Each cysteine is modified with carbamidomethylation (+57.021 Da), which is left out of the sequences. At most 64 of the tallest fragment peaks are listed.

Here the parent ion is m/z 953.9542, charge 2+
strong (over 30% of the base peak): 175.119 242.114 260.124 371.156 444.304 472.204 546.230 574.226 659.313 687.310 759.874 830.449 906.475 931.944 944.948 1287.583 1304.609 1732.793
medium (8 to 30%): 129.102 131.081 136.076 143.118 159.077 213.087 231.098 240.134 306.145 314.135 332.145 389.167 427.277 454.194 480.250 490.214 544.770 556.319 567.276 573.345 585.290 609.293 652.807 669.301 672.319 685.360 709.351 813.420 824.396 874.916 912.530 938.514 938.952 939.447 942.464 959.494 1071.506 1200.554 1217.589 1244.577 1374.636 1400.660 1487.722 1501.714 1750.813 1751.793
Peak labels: 944.95 -> precursor-H2O++, 175.12 -> y1, 1287.58 -> y10-NH3, 759.87 -> y12++, 472.20 -> b5-H2O, 830.45 -> y6, 371.16 -> b4-H2O, 1732.79 -> b15, 260.12 -> b3, 444.30 -> y3, 1304.61 -> y10, 242.11 -> b3-H2O, 573.35 -> y4, 231.10 -> internal TE, 813.42 -> y6-NH3, 874.92 -> y14++, 490.21 -> b5, 332.15 -> internal TET, 1400.66 -> y11-NH3, 1071.51 -> y8-NH3, 1200.55 -> y9-NH3, 213.09 -> internal TE-H2O, 314.14 -> internal TET-H2O, 652.81 -> y10++, 544.77 -> y8++, 585.29 -> b6-H2O, 1501.71 -> y12-NH3, 159.08 -> b2, 709.35 -> y11++, 131.08 -> a2, 389.17 -> b4, 556.32 -> y4-NH3, 942.46 -> y7-NH3, 427.28 -> y3-NH3, 672.32 -> b7-H2O, 824.40 -> y13++, 685.36 -> y5-NH3, 609.29 -> y9++, 959.49 -> y7
Likeliest peptide: SATETLSEEEQEELRR
Confidence in the match: confident
Chemical formula: C76H127N23O34 | Theoretical neutral mass: 1905.8916 Da | Explained intensity: 68% | Bond coverage: 12 of 15 | Neutral mass: 1905.894 Da

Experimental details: Sample source (organism): Homo sapiens. Recorded for this sample: clinical group: histologically normal; time: adult; material: monocytes; extract: basic reversed-phase peptide fractionation; method: basic reversed-phase fractionation, LTQ Orbitrap Elite; fraction: 04. Fragment ions were generated by HCD.